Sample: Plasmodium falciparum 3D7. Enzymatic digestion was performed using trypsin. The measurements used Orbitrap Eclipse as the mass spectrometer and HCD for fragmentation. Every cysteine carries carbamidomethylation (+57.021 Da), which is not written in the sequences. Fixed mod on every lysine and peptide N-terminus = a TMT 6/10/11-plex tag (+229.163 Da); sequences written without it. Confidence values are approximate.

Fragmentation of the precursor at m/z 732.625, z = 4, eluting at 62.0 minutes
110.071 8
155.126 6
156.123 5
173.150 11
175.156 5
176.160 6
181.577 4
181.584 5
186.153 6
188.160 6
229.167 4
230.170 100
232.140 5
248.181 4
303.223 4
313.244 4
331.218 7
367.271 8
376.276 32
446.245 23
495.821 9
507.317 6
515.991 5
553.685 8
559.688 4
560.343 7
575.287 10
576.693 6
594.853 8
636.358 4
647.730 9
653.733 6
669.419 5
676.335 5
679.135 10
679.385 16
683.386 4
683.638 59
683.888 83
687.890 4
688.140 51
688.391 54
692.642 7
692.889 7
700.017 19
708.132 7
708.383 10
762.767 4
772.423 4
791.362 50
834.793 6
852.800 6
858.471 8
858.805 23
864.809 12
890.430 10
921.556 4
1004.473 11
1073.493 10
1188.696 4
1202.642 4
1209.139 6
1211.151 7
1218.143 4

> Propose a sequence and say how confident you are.
1. TDETDVNS[+79.9663]LKS[+79.9663]EQEKK (99%)

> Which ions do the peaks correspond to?
  230.170 whole tag
  791.362 b5
  376.276 y1
  446.245 b2
  1004.473 b7
  890.430 b6
  1073.493 b8-H3PO4
  575.287 b3
  708.383 prec-H3PO4++++ isotope
  495.821 y4++
  594.853 y6-H3PO4++
  367.271 y2++
  331.218 b1
  560.343 y5++
  708.132 prec-H3PO4++++
  676.335 b4
  303.223 a1
  772.423 b10-H3PO4++
  1188.696 y6-H3PO4

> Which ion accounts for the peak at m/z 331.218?
The annotation at m/z 331.218 is b1, which stands for the first residue (T), charge 1+.

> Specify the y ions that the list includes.
y1, y2, y4 and y5.